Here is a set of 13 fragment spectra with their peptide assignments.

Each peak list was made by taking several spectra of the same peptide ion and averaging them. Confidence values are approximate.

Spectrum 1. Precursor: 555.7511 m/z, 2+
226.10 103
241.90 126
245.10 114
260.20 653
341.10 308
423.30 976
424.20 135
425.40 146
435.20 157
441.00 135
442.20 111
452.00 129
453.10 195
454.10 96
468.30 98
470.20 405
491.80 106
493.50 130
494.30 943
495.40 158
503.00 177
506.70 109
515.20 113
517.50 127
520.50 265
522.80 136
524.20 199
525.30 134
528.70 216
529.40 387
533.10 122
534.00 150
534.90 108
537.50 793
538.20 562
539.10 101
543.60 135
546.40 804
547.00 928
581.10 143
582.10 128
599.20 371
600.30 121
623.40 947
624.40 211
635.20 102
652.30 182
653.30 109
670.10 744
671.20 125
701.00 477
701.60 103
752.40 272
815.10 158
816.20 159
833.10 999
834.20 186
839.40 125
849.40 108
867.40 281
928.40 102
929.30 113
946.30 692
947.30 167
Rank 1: ENDEEAYLK, almost certain
Molecular formula: C47H71N11O20 | Protein match: Chromatin structure-remodeling complex subunit snf21 (snf21, Q9UTN6) | Location: 328-336 | Organism: Schizosaccharomyces pombe
Identified fragments: 226.10 = b2-H2O | 260.20 = y2 | 341.10 = b3-H2O | 423.30 = y3 | 424.20 = y3 isotope | 470.20 = b4-H2O | 494.30 = y4 | 495.40 = y4 isotope | 547.00 = parent-H2O++ | 599.20 = b5-H2O | 600.30 = b5-H2O isotope | 623.40 = y5 | 624.40 = y5 isotope | 752.40 = y6 | 849.40 = y7-H2O | 867.40 = y7

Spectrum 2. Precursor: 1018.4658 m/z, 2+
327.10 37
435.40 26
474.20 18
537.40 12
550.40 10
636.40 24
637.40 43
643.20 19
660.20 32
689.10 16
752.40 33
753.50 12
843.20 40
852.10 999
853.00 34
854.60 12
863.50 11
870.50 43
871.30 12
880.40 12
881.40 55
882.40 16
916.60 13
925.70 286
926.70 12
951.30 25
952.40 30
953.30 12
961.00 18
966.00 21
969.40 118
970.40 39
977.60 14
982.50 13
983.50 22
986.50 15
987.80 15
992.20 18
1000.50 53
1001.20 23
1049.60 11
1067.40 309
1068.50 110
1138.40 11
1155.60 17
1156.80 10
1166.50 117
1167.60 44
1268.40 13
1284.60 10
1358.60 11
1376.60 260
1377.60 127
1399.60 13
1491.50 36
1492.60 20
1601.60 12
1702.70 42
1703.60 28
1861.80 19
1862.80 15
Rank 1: DAFPNDPIVGEEDSDFLR, almost certain
Molecular formula: C89H130N22O33 | Protein match: 3'(2'),5'-bisphosphate nucleotidase (tol1, O94505) | Location: 63-80 | Organism: Schizosaccharomyces pombe
Identified fragments: 435.40 = y3 | 637.40 = y5 | 643.20 = b6-NH3 | 660.20 = b6 | 752.40 = y6 | 753.50 = y6 isotope | 852.10 = y15++ | 870.50 = b8 | 881.40 = y7 | 882.40 = y7 isotope | 925.70 = y16++ | 951.30 = b9-H2O | 952.40 = b9-NH3 | 953.30 = b9-NH3 isotope | 969.40 = b9 | 970.40 = b9 isotope | 1067.40 = y9 | 1068.50 = y9 isotope | 1166.50 = y10 | 1167.60 = y10 isotope | 1376.60 = y12 | 1377.60 = y12 isotope | 1399.60 = b13 | 1601.60 = b15 | 1702.70 = y15 | 1703.60 = y15 isotope | 1861.80 = b17 | 1862.80 = b17 isotope

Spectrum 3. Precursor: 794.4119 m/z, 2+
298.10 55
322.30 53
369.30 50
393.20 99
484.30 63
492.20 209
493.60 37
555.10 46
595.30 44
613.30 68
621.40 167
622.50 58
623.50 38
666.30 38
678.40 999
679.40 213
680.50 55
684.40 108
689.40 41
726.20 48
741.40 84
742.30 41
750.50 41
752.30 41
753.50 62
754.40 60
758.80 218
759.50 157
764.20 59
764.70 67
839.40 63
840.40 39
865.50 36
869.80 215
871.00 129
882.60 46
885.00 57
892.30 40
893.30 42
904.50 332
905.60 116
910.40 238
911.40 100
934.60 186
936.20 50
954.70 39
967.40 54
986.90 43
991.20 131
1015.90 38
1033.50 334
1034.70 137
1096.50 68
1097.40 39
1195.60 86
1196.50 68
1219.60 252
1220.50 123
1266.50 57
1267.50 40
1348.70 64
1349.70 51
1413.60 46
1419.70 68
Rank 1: APAEWEILGEVAFR, almost certain
Molecular formula: C74H110N18O21 | Protein match: Uncharacterized protein C31F10.16 (SPBC31F10.16, P87317) | Location: 523-536 | Organism: Schizosaccharomyces pombe
Identified fragments: 322.30 = y2 | 369.30 = b4 | 393.20 = y3 | 492.20 = y4 | 555.10 = b5 | 621.40 = y5 | 622.50 = y5 isotope | 666.30 = b6-H2O | 678.40 = y6 | 679.40 = y6 isotope | 684.40 = b6 | 758.80 = y13++ | 904.50 = y8 | 905.60 = y8 isotope | 910.40 = b8 | 911.40 = b8 isotope | 967.40 = b9 | 1033.50 = y9 | 1034.70 = y9 isotope | 1096.50 = b10 | 1097.40 = b10 isotope | 1195.60 = b11 | 1196.50 = b11 isotope | 1219.60 = y10 | 1220.50 = y10 isotope | 1266.50 = b12 | 1267.50 = b12 isotope | 1348.70 = y11 | 1349.70 = y11 isotope | 1413.60 = b13 | 1419.70 = y12

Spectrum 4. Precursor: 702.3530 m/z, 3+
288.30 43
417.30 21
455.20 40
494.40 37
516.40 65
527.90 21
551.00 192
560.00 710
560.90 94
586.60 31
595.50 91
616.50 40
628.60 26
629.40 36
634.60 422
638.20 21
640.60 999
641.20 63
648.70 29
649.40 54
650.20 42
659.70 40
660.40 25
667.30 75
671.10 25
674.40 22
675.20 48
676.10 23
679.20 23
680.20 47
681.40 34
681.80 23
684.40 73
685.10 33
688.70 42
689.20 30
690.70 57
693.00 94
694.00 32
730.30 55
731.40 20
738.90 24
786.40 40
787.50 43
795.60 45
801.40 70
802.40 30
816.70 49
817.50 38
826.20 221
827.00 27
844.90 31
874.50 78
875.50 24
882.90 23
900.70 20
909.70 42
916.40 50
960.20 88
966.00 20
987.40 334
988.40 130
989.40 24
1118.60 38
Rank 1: ADPGNPGHVAAPM(+15.99)SGTIVEIR, almost certain
Molecular formula: C89H145N27O30S | Protein match: Pyruvate carboxylase (pyr1, Q9UUE1) | Location: 1109-1129 | Organism: Schizosaccharomyces pombe
Identified fragments: 288.30 = y2 | 417.30 = y3 | 455.20 = b5 | 516.40 = y4 | 551.00 = y10-H2O++ or y16+++ | 560.00 = y10++ | 595.50 = y11++ | 629.40 = y5 | 640.60 = y19+++ | 738.90 = b16++ | 787.50 = y7 | 826.20 = y16++ | 844.90 = b18++ | 874.50 = y8 | 875.50 = y8 isotope | 882.90 = y17++ | 916.40 = b10 | 960.20 = y19++ | 966.00 = b20++ | 987.40 = b11 | 988.40 = b11 isotope | 1118.60 = y10

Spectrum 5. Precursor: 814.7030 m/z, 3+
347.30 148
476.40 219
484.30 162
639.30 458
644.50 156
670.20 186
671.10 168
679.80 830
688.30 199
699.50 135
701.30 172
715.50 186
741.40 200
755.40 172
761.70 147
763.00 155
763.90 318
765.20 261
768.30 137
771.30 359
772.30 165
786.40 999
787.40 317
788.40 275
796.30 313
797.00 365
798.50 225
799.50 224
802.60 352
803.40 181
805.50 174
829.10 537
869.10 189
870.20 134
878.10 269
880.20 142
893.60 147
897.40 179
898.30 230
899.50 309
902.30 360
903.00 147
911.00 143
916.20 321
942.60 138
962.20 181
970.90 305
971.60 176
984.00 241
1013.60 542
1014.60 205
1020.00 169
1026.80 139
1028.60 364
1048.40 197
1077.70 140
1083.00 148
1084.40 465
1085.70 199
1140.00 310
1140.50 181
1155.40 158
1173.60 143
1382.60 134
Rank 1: EDAADGEEVEQNAANLFYESLK, almost certain
Molecular formula: C104H156N26O42 | Protein match: FACT complex subunit pob3 (pob3, O94529) | Location: 180-201 | Organism: Schizosaccharomyces pombe
Identified fragments: 347.30 = y3 | 476.40 = y4 | 639.30 = y5 | 644.50 = b12++ | 670.20 = b7-H2O | 679.80 = b13++ | 688.30 = b7 | 699.50 = y12++ | 715.50 = b14++ | 763.90 = y13++ | 768.30 = y6-H2O | 786.40 = y6 | 787.40 = y6 isotope | 829.10 = b16++ | 869.10 = y15-H2O++ | 878.10 = y15++ | 893.60 = b17-H2O++ | 898.30 = b9-H2O | 899.50 = y7 | 902.30 = b17++ | 916.20 = b9 | 942.60 = y16++ | 970.90 = y17++ | 984.00 = b18++ | 1013.60 = y8 | 1014.60 = y8 isotope | 1028.60 = y18++ | 1048.40 = b19++ | 1083.00 = b20-H2O++ | 1084.40 = y9 | 1155.40 = y10 or b11-H2O | 1173.60 = b11

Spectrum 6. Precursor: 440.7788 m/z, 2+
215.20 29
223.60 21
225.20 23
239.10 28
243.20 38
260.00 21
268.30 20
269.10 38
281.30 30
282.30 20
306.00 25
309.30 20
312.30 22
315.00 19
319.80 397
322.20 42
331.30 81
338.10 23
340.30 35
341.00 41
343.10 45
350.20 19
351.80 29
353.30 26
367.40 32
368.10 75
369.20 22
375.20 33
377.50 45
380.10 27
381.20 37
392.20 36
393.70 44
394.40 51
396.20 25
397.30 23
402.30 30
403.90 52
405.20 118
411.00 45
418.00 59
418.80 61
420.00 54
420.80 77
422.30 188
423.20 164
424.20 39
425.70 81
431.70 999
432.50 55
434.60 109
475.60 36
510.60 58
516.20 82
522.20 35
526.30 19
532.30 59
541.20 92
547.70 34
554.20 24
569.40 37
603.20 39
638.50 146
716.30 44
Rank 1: EIPPIAIK, highly likely
Molecular formula: C42H73N9O11 | Protein match: Golgi apparatus membrane protein tvp15 (tvp15, O14223) | Location: 53-60 | Organism: Schizosaccharomyces pombe
Identified fragments: 215.20 = a2 | 225.20 = b2-H2O | 312.30 = a3 | 319.80 = y6++ | 322.20 = b3-H2O | 331.30 = y3 | 340.30 = b3 | 431.70 = parent-H2O++ | 541.20 = y5 | 638.50 = y6

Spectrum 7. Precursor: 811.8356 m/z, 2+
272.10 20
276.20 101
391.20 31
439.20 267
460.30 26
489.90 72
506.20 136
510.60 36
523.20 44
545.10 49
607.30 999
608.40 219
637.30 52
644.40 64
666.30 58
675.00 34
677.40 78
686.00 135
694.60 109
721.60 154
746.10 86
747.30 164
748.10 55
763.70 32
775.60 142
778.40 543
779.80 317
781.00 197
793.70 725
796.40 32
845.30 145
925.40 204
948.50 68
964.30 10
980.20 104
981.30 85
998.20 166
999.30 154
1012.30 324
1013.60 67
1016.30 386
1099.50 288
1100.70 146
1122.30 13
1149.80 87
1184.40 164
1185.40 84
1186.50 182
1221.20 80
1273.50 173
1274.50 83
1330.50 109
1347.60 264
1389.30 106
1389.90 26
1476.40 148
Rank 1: AYDSSSSM(+15.99)GNPAYEK, almost certain
Molecular formula: C67H99N17O28S | Protein match: Actin cytoskeleton-regulatory complex protein sla1 (sla1, O13736) | Location: 336-350 | Organism: Schizosaccharomyces pombe
Identified fragments: 276.20 = y2 | 439.20 = y3 | 506.20 = b5-H2O | 607.30 = y5 | 608.40 = y5 isotope | 637.30 = y12++ | 686.00 = y13-H2O++ | 778.40 = y7 | 845.30 = b8 | 925.40 = y8 | 1012.30 = y9 | 1016.30 = b10 | 1099.50 = y10 | 1100.70 = y10 isotope | 1184.40 = b12 | 1185.40 = b12 isotope | 1186.50 = y11 | 1273.50 = y12 | 1274.50 = y12 isotope | 1330.50 = b13-NH3 | 1347.60 = b13

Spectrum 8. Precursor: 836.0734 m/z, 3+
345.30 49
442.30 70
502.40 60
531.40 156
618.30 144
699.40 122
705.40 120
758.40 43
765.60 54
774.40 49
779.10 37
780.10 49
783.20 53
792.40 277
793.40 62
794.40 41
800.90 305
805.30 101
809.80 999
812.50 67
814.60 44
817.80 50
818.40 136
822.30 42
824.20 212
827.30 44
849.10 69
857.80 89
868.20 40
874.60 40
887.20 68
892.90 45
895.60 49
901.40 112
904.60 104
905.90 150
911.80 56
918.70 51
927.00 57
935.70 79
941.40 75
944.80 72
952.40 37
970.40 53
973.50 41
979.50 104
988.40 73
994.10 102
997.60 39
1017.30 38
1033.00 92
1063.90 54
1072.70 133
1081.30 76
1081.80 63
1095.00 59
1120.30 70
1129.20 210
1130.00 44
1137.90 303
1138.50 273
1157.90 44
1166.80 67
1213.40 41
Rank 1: DLTQQILENSAGSEDISSSWLGR, highly likely
Molecular formula: C105H168N30O41 | Protein match: COPII coat assembly protein sec16 (sec16, O14029) | Location: 1519-1541 | Organism: Schizosaccharomyces pombe
Identified fragments: 345.30 = y3 | 531.40 = y4 | 618.30 = y5 | 699.40 = b6 | 705.40 = y6 | 792.40 = y7 | 793.40 = y7 isotope | 800.90 = b15++ | 812.50 = b7 | 857.80 = b16++ | 901.40 = b17++ | 904.60 = y17++ | 941.40 = b8 | 979.50 = b19-H2O++ | 1072.70 = b20-H2O++ | 1129.20 = b21-H2O++ | 1137.90 = b21++

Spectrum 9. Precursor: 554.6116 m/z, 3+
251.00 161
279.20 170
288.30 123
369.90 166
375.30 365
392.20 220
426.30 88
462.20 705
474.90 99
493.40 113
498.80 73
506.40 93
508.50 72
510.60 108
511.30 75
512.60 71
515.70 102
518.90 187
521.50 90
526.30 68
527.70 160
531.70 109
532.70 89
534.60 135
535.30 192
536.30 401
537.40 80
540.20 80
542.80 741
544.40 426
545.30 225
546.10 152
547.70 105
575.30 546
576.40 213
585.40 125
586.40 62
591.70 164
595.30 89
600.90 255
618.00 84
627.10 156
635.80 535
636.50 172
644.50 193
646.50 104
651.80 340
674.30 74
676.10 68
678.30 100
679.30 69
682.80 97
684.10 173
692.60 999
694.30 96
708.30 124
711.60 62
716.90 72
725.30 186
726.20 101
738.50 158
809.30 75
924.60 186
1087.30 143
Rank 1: DYLTGTC(+57.02)LYLSSLR, almost certain
Molecular formula: C73H116N18O24S | Protein match: Mannose-1-phosphate guanyltransferase (mpg1, O74484) | Location: 225-238 | Organism: Schizosaccharomyces pombe
Identified fragments: 279.20 = b2 | 288.30 = y2 | 369.90 = y6++ | 375.30 = y3 | 392.20 = b3 | 426.30 = y7++ | 462.20 = y4 | 493.40 = b4 | 506.40 = y8++ | 535.30 = b9-H2O++ | 544.40 = b9++ | 575.30 = y5 | 576.40 = y5 isotope | 585.40 = y10++ | 600.90 = b10++ | 635.80 = y11++ | 644.50 = b11++ | 692.60 = y12++ | 738.50 = y6 | 924.60 = b8

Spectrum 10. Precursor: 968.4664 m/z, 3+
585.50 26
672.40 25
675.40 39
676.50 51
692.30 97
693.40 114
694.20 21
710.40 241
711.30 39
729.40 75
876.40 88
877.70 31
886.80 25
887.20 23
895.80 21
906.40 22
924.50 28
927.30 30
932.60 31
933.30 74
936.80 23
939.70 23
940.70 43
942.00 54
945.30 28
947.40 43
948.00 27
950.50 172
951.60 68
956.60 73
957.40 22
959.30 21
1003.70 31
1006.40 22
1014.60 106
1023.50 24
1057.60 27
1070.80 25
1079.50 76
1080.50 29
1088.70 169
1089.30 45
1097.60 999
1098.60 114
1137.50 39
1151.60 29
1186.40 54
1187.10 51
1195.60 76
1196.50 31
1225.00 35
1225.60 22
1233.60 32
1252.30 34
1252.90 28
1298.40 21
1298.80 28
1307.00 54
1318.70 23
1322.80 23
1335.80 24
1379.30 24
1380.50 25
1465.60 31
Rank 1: ALTNNPVPPVETSSSSGQNFFGSFFGSK, highly likely
Molecular formula: C130H191N33O43 | Protein match: Vacuolar protein sorting-associated protein 1 (vps1, Q9URZ5) | Location: 536-563 | Organism: Schizosaccharomyces pombe
Identified fragments: 672.40 = y6 | 692.30 = b7-H2O | 693.40 = b7-NH3 | 710.40 = b7 | 729.40 = y7 | 876.40 = y8 | 1003.70 = b10 | 1014.60 = b20++ | 1023.50 = y9 | 1097.60 = y21++ | 1137.50 = y10 | 1195.60 = y23++

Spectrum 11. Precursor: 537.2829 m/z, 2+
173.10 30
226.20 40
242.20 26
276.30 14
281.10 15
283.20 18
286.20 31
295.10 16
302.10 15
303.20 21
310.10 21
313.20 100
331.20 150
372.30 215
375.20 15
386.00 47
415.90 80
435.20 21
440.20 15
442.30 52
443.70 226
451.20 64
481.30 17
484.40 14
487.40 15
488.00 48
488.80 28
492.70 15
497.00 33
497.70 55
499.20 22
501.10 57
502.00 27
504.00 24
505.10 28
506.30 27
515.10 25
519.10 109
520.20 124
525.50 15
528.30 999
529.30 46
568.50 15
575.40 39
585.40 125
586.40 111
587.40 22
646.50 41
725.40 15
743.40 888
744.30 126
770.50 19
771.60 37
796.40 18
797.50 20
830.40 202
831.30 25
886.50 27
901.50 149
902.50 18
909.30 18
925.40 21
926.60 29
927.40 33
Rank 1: ATASPASNNLK, almost certain
Molecular formula: C44H76N14O17 | Protein match: Putative agmatinase 2 (SPBC8E4.03, O42887) | Location: 175-185 | Organism: Schizosaccharomyces pombe
Identified fragments: 173.10 = b2 | 226.20 = b3-H2O | 242.20 = y2-H2O | 303.20 = a4 | 313.20 = b4-H2O | 331.20 = b4 | 372.30 = y7++ | 415.90 = y8++ | 499.20 = b6 | 528.30 = parent-H2O++ | 575.40 = y5 | 646.50 = y6 | 743.40 = y7 | 744.30 = y7 isotope | 830.40 = y8 | 831.30 = y8 isotope | 901.50 = y9 | 902.50 = y9 isotope | 927.40 = b10

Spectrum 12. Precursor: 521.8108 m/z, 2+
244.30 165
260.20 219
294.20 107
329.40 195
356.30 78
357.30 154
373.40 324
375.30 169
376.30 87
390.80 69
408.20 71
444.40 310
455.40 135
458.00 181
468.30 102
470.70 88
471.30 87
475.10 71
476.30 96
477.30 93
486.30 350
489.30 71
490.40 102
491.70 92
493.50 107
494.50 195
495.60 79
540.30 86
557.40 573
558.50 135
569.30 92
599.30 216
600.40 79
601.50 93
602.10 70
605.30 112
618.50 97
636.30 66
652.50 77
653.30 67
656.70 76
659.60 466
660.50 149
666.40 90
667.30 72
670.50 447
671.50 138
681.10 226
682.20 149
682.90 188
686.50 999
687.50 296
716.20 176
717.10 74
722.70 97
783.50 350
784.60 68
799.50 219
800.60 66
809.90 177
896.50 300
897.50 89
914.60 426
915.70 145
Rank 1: GADLELAILK, almost certain
Molecular formula: C47H83N11O15 | Protein match: Uncharacterized protein UNK4.17 (SPAC2E11.17, O14082) | Location: 140-149 | Organism: Schizosaccharomyces pombe
Identified fragments: 244.30 = b3 | 260.20 = y2 | 356.30 = y3-NH3 | 357.30 = b4 | 373.40 = y3 | 444.40 = y4 | 458.00 = y8++ | 468.30 = b5-H2O | 486.30 = b5 | 493.50 = y9++ | 557.40 = y5 | 558.50 = y5 isotope | 599.30 = b6 | 600.40 = b6 isotope | 652.50 = b7-H2O | 670.50 = b7 | 671.50 = b7 isotope | 686.50 = y6 | 687.50 = y6 isotope | 783.50 = b8 | 784.60 = b8 isotope | 799.50 = y7 | 800.60 = y7 isotope | 896.50 = b9 | 897.50 = b9 isotope | 914.60 = y8 | 915.70 = y8 isotope

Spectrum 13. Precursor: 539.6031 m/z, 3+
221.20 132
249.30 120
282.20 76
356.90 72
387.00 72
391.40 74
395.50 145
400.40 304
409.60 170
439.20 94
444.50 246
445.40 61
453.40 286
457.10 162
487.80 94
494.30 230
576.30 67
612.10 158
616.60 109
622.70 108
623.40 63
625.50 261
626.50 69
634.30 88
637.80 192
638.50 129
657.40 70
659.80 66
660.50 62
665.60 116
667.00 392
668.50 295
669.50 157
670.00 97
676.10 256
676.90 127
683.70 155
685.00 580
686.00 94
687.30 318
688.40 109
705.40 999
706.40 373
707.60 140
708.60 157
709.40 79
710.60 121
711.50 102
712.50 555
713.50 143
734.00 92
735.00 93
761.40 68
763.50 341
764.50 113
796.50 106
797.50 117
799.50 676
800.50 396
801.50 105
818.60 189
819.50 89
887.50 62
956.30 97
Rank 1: E(-18.01)TAEDLASLC(+57.02)IEKR, highly likely
Molecular formula: C67H113N19O25S | Protein match: Elongator complex protein 1 (elp1, O59704) | Location: 991-1004 | Organism: Schizosaccharomyces pombe
Identified fragments: 356.90 = b7++ | 391.40 = b8-H2O++ | 400.40 = b8++ | 453.40 = y7++ | 457.10 = b9++ | 623.40 = b6-H2O | 705.40 = y5 | 706.40 = y5 isotope | 712.50 = b7 | 713.50 = b7 isotope | 799.50 = b8 | 800.50 = b8 isotope | 818.60 = y6 | 819.50 = y6 isotope | 887.50 = y7-H2O

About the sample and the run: The biological material was derived from Schizosaccharomyces pombe. Fragmentation | CID. Fragments were measured at unit resolution, so match them within 0.5 m/z.